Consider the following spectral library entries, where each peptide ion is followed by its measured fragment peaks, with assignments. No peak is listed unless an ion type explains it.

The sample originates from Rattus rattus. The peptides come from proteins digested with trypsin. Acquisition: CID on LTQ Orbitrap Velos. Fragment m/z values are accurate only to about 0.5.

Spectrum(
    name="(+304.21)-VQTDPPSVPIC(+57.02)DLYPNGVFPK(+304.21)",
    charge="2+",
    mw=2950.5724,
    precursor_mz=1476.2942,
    peak_list={451.32: (4, "y1+"), 532.34: (3, "b2+"), 548.33: (14, "y2+"), 633.39: (2, "b3+"), 695.44: (7, "y3+"), 696.48: (2, "y3+ M+1"), 730.47: (4, "b4-H2O+"), 748.44: (100, "b4+"), 749.46: (24, "b4+ M+1"), 851.58: (3, "y5+"), 1029.69: (2, "b7+"), 1062.67: (18, "y7+"), 1063.74: (9, "y7+ M+1"), 1110.68: (4, "b8-H2O+"), 1128.68: (10, "b8+"), 1129.63: (4, "b8+ M+1"), 1338.73: (9, "y9+ or b10+"), 1613.72: (9, "y11+ or b12+"), 1823.83: (22, "y13+"), 1824.97: (25, "y13+ M+1"), 1873.01: (2, "b14-NH3+"), 1889.96: (14, "b14+"), 1890.99: (11, "b14+ M+1")}
)
Confidence in the match: 0.99

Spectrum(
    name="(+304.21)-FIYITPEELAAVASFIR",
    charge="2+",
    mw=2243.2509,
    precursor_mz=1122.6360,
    peak_list={424.35: (16, "a1+"), 452.29: (82, "b1+"), 453.34: (17, "b1+ M+1"), 537.48: (12, "a2+"), 565.37: (61, "b2+"), 566.40: (15, "b2+ M+1"), 593.44: (8, "y5+"), 692.38: (5, "y6+"), 700.52: (22, "a3+"), 728.50: (92, "b3+"), 729.50: (25, "b3+ M+1"), 763.61: (6, "y7+"), 834.61: (7, "y8+"), 841.61: (48, "b4+"), 842.64: (27, "b4+ M+1"), 924.66: (20, "b5-H2O+"), 925.76: (12, "b5-H2O+ M+1"), 947.71: (15, "y9+"), 948.72: (12, "y9+ M+1"), 1076.80: (10, "y10+"), 1168.71: (5, "b7+"), 1205.74: (7, "y11+"), 1297.83: (5, "b8+"), 1302.76: (100, "y12+"), 1303.70: (98, "y12+ M+1"), 1385.87: (5, "y13-H2O+"), 1403.77: (80, "y13+"), 1404.77: (88, "y13+ M+1"), 1481.77: (5, "b10+"), 1516.76: (42, "y14+"), 1517.92: (50, "y14+ M+1"), 1552.90: (6, "b11+"), 1651.96: (7, "b12+"), 1652.93: (8, "b12+ M+1"), 1679.87: (60, "y15+"), 1792.97: (37, "y16+")}
)
Confidence in the match: 0.99